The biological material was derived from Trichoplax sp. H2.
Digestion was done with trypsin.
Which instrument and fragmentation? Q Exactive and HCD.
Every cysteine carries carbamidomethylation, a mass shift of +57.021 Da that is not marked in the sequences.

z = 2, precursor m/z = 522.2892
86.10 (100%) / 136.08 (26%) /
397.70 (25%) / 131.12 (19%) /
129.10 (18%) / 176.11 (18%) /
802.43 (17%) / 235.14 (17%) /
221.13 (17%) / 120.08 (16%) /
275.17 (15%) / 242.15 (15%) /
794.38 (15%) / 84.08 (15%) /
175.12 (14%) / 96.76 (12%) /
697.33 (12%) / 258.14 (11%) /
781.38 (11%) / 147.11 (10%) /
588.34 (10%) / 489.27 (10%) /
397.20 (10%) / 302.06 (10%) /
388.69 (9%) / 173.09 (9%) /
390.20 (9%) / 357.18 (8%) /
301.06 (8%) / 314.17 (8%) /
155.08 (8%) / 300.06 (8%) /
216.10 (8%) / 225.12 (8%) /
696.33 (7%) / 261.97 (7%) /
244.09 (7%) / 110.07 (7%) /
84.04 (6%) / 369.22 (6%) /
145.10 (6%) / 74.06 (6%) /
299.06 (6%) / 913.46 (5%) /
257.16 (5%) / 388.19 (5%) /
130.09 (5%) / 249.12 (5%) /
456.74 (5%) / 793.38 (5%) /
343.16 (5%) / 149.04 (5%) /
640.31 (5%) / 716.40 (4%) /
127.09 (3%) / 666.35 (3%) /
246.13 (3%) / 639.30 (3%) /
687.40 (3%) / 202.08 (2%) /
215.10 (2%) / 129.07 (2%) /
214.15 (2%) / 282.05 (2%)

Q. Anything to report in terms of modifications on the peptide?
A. No modification to report.

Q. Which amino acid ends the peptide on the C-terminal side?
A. It is lysine (K).

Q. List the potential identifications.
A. IQDVVVDQK
Estimated confidence: 99%

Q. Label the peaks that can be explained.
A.
147.11: y(1)
275.17: y(2)
390.20: y(3)
489.27: y(4)
588.34: y(5)
687.40: y(6)
802.43: y(7)
242.15: b(2)
357.18: b(3)
129.10: y(1)-H2O
130.09: y(1)-NH3
257.16: y(2)-H2O
258.14: y(2)-NH3
913.46: y(8)-NH3
456.74: y(8)-H2O²⁺
225.12: b(2)-NH3
214.15: a(2)
314.17: int(DVV)
343.16: int(QDV)
84.04: imm Q-NH3
84.08: imm K-NH3
86.10: imm L/I

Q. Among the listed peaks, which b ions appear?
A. b2 and b3.